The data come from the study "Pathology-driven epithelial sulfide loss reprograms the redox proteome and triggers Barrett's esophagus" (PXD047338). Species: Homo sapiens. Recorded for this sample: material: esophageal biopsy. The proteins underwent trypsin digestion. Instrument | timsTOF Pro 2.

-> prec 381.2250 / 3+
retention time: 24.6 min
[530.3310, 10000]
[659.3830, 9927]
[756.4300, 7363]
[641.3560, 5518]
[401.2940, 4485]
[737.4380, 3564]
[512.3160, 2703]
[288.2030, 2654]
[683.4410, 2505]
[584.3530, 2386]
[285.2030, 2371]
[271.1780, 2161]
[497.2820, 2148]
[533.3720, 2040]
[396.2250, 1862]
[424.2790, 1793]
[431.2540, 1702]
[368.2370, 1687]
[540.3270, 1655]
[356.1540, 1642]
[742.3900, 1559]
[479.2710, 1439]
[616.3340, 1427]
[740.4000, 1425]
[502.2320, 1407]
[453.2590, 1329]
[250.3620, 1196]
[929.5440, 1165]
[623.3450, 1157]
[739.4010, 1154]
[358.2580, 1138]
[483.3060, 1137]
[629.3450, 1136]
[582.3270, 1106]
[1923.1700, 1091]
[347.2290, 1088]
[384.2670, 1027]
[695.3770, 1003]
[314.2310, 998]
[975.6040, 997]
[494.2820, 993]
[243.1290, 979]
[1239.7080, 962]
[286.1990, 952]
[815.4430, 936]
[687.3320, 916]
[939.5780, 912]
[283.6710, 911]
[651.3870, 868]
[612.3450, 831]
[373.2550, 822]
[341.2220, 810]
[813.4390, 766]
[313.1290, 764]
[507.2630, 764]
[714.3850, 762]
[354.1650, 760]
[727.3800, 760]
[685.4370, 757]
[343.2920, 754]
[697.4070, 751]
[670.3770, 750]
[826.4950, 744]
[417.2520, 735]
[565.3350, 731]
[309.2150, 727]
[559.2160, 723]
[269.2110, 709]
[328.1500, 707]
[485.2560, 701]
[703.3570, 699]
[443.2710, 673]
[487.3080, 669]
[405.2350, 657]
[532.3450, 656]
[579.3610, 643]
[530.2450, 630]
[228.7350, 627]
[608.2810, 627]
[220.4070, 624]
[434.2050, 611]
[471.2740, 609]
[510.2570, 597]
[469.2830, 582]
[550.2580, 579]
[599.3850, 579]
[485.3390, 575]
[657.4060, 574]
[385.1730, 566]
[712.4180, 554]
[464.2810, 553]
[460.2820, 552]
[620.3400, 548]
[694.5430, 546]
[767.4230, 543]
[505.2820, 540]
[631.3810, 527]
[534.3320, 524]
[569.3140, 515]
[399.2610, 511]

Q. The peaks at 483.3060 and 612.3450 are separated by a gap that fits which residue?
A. Delta = 129.0390; match: glutamate (E) (residue mass 129.0426).

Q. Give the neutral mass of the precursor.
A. Applying (m/z − 1.00728) × 3 yields 1140.653 Da.

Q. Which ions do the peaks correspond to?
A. 288.2030 y2; 401.2940 y3; 530.3310 y4; 659.3830 y5; 756.4300 y6; 285.2030 b2; 483.3060 b4; 612.3450 b5; 271.1780 y2-NH3; 384.2670 y3-NH3; 512.3160 y4-H2O; 641.3560 y5-H2O; 739.4010 y6-NH3; 368.2370 b3-H2O; 358.2580 a3; 584.3530 a5; 328.1500 internal-TPE

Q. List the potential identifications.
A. {"RKTPEELLR": "99%"}

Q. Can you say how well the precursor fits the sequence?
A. Theory gives m/z 381.2278; the error is then -7.3 ppm.